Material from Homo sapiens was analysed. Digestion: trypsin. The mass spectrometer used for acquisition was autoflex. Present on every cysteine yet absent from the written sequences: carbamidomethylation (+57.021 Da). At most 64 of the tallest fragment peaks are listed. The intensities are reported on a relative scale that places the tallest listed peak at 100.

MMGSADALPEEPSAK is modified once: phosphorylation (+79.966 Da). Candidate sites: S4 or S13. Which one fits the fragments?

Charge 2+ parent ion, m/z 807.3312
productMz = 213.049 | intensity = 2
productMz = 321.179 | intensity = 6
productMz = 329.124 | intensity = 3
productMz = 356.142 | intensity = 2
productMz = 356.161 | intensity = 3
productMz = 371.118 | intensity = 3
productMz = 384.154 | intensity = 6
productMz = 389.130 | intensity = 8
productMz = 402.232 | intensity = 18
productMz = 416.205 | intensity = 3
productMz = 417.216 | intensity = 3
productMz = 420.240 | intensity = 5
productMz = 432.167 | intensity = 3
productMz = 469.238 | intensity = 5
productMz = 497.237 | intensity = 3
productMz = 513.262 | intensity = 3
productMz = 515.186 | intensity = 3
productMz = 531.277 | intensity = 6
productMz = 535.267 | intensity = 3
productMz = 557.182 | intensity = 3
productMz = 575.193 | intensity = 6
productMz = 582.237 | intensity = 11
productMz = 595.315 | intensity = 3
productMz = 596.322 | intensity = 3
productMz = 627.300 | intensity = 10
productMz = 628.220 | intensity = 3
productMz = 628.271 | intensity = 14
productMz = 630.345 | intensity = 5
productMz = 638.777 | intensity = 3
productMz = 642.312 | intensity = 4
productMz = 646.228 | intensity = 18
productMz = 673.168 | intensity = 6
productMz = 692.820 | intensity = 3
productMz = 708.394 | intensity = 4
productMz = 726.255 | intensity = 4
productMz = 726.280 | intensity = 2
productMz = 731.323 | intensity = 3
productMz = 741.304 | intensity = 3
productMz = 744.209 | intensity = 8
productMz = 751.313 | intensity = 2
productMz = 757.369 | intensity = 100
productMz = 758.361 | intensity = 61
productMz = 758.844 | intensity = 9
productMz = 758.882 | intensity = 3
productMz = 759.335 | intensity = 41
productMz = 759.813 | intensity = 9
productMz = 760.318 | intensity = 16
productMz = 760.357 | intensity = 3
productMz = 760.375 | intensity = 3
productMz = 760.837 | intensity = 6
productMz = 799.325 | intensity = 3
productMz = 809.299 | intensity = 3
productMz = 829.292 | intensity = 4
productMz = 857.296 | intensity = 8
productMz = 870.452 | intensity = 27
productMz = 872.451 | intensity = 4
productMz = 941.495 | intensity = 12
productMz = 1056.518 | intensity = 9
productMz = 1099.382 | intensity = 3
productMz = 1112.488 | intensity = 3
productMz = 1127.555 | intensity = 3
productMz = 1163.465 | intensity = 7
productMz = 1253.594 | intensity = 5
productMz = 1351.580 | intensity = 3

With the modification on S4 there is a fit to y4 at 402.232, y7 at 757.369 and y8 at 870.452; with it on S13 there is not. The modification is on S4: MMGS(+79.97)ADALPEEPSAK.

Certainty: 0.99
Peak assignments: 356.142 -> internal-PEE, 389.130 -> b4-98, 402.232 -> y4, 513.262 -> y5-18, 531.277 -> y5, 575.193 -> b6-98, 627.300 -> y13-98^2+, 638.777 -> y12-18^2+, 642.312 -> y6-18, 646.228 -> b7-98, 673.168 -> b6, 692.820 -> y14-98^2+, 744.209 -> b7, 757.369 -> y7, 829.292 -> a8, 857.296 -> b8, 870.452 -> y8, 941.495 -> y9, 1056.518 -> y10, 1127.555 -> y11, 1253.594 -> y13-98, 1351.580 -> y13